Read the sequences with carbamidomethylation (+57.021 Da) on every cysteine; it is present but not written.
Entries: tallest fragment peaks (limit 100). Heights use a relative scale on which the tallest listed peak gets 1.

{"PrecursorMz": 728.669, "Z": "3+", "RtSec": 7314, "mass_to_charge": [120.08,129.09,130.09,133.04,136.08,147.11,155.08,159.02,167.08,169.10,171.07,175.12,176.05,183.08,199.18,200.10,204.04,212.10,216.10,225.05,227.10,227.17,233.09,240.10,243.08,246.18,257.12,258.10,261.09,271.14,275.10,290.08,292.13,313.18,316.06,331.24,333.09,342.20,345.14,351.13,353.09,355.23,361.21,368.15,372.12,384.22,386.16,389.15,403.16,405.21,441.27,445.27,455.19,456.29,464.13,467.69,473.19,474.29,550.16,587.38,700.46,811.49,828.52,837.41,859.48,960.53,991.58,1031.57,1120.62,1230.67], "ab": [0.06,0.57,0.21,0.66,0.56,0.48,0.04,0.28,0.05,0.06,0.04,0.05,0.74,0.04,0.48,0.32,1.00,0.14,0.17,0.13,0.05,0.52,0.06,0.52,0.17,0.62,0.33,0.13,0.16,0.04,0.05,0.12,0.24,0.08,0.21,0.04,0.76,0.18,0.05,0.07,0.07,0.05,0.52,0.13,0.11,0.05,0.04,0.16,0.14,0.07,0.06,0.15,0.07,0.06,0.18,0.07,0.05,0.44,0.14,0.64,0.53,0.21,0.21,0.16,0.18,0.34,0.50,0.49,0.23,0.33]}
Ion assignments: 130.09 = y1-NH3+, 133.04 = imm. C(cam), 136.08 = imm. Y, 147.11 = y1+, 176.05 = a1+, 199.18 = IL-CO internal, 204.04 = b1+, 216.10 = QS internal, 227.17 = IL internal, 233.09 = EM-CO internal, 243.08 = EM-H2O internal, 246.18 = y2+, 257.12 = QQ internal, 261.09 = EM internal, 292.13 = YQ internal, 333.09 = b2+, 342.20 = LLD internal, 345.14 = SQE internal, 355.23 = QIL internal, 361.21 = y3+, 368.15 = EQQ-H2O internal, 386.16 = EQQ internal, 389.15 = MEQ internal, 405.21 = YQI internal, 441.27 = LLDV internal, 464.13 = b3+, 474.29 = y4+, 587.38 = y5+, 700.46 = y6+, 811.49 = y7-NH3+, 828.52 = y7+, 991.58 = y8+, 1120.62 = y9+, 1230.67 = y10-H2O+
Peptide: [Carbamyl]-CEMEQQSQEYQILLDVK [probable, 90%]
Modifications: carbamylation on the N-terminus
Bond coverage: 12 of 16
Organism: Homo sapiens
Measured neutral mass: 2182.985 Da

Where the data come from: The sample comes from Homo sapiens. Protease: trypsin. Acquisition was done on Q Exactive.